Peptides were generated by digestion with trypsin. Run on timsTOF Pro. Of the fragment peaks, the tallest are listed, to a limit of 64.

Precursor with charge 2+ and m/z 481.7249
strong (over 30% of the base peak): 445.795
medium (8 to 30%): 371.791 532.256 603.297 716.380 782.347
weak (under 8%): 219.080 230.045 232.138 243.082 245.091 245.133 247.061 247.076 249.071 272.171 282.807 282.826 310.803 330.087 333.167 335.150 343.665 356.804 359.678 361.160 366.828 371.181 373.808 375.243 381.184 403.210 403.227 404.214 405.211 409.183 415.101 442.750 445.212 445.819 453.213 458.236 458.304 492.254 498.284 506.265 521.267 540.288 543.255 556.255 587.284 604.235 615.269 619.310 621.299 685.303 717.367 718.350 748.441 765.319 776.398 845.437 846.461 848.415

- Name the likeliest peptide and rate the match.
  DMLAEMPR
How sure: confident

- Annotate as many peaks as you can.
  603.30  y5
716.38  y6
532.26  y4
272.17  y2
219.08  a2
403.21  y3
247.08  b2